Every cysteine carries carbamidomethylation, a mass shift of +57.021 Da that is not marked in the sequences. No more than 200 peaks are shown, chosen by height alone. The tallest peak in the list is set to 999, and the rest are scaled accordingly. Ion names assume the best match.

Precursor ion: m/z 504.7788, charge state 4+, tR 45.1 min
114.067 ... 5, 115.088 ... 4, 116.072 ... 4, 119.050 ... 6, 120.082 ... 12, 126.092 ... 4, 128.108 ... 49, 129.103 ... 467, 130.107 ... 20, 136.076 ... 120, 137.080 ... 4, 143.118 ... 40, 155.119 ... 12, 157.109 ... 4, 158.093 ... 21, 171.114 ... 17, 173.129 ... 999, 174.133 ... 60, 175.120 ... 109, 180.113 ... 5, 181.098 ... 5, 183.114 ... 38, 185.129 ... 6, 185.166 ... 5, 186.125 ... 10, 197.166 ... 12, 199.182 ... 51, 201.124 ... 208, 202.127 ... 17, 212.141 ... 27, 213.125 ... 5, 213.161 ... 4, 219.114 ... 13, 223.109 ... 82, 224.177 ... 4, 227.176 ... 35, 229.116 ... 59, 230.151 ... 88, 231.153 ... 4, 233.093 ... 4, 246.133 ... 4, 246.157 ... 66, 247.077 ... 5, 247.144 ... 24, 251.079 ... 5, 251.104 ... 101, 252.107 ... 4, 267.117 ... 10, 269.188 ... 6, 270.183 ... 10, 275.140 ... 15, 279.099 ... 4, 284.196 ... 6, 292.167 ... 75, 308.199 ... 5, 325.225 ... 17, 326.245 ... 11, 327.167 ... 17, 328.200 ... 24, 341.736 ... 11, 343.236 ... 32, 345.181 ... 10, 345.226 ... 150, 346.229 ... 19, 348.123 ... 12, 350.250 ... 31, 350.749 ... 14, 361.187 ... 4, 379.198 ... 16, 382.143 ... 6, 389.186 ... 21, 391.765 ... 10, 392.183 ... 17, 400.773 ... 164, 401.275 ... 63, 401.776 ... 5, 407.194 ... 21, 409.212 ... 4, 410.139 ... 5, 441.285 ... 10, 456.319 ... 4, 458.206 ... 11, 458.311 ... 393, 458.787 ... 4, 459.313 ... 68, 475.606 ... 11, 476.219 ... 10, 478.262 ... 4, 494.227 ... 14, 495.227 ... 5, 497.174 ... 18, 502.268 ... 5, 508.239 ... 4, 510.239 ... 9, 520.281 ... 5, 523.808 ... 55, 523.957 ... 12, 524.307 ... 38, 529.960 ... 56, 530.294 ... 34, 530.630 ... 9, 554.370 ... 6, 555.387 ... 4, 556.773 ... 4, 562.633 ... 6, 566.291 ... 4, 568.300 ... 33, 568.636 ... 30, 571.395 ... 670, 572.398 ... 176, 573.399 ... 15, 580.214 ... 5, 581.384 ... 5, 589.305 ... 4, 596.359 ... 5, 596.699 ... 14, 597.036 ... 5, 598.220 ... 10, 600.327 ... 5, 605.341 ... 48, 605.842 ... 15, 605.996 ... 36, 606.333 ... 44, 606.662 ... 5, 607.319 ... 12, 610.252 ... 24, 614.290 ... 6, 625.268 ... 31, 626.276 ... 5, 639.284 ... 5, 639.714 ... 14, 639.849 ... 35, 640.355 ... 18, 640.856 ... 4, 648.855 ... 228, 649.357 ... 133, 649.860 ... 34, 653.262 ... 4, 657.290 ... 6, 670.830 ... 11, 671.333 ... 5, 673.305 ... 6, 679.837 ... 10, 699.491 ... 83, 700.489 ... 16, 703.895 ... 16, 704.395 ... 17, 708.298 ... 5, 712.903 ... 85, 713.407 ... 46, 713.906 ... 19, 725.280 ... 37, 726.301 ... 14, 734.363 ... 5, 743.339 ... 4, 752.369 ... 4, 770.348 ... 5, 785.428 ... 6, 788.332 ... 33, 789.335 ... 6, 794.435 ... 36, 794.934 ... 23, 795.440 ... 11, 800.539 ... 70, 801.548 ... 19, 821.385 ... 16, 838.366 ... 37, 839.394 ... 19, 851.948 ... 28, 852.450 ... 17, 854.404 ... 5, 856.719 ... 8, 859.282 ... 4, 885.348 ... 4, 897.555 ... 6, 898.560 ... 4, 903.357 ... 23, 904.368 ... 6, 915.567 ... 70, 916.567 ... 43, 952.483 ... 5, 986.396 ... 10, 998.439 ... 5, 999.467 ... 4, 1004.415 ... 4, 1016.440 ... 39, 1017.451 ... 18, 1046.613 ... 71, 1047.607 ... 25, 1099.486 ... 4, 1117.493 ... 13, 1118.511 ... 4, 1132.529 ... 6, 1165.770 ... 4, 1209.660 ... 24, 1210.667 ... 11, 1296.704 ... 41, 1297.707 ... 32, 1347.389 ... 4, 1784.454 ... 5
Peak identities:
ion	m/z
y1 +R	175.120
y2 +A	246.157
y3 +V	345.226
y4 +L	458.311
y5 +L	571.395
y6 +K	699.491
y6^2+	350.250
y7 +T	800.539
y7^2+	400.773
y8 +D	915.567
y9 +M	1046.613
y9^2+	523.808
y10^2+ +Y	605.341
y11 +S	1296.704
y11^2+	648.855
y12^2+ +K	712.903
y12^3+	475.606
y13^2+ +Y	794.435
y13^3+	529.960
y14^2+ +D	851.948
y14^3+	568.300
y15^3+ +I	605.996
b2 +SL	201.124
y1-18	157.109
y1-17	158.093
y3-17	328.200
y4-17	441.285
y5-17	554.370
y6-17^2+	341.736
y7-18^2+	391.765
y8-18	897.555
y11-18^2+	639.849
y12-18^2+	703.895
y12-17^2+	704.395
y13-18^2+	785.428
b2-18	183.114
b8-18	952.483
a2	173.129
VA-28 internal	143.118
VA internal	171.114
LV-28 internal	185.166
LI-28 internal	199.182
TK-18 internal	212.141
LV internal	213.161
SY-28 internal	223.109
LI internal	227.176
TK internal	230.151
SY-18 internal	233.093
MD internal	247.077
SY internal	251.104
DY internal	279.099
LVA internal	284.196
YK internal	292.167
TKL-18 internal	325.225
LLV internal	326.245
DTK-18 internal	327.167
TKL internal	343.236
DTK internal	345.181
MDT internal	348.123
YKS-18 internal	361.187
YKS internal	379.198
SYM internal	382.143
IDY internal	392.183
DYK internal	407.194
YMD internal	410.139
TKLL internal	456.319
MDTK internal	476.219
DYKS internal	494.227
SYMD internal	497.174
KSYM internal	510.239
IDYK internal	520.281
Imm-Y	136.076
Imm-Y isotope	137.080
a2 isotope	174.133
b2 isotope	202.127
TK internal isotope	231.153
SY internal isotope	252.107
y3 isotope	346.229
y6^2+ isotope	350.749
y7^2+ isotope	401.275
y7^2+ 2nd isotope	401.776
y4 isotope	459.313
DYKS internal isotope	495.227
y9^2+ isotope	524.307
y13^3+ isotope	530.294
y13^3+ 2nd isotope	530.630
y14^3+ isotope	568.636
y5 isotope	572.398
y5 2nd isotope	573.399
y10^2+ isotope	605.842
y15^3+ isotope	606.333
y15^3+ 2nd isotope	606.662
y11-18^2+ isotope	640.355
y11-18^2+ 2nd isotope	640.856
y11^2+ isotope	649.357
y11^2+ 2nd isotope	649.860
y6 isotope	700.489
y12^2+ isotope	713.407
y12^2+ 2nd isotope	713.906
y13^2+ isotope	794.934
y13^2+ 2nd isotope	795.440
y7 isotope	801.548
y14^2+ isotope	852.450
y8-18 isotope	898.560
y8 isotope	916.567
y9 isotope	1047.607
y11 isotope	1297.707
First choice: SLIDYKSYMDTKLLVAR [0.99]
PTMs: none; Calculated mass: 2015.0761 Da; Explained intensity: 80%; Protein's organism: Homo sapiens; Observed mass: 2015.086 Da; Order not fixed by the main ion series: S1-L2

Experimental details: This sample is of Homo sapiens origin. Digestion: trypsin. Method used for fragmentation: HCD.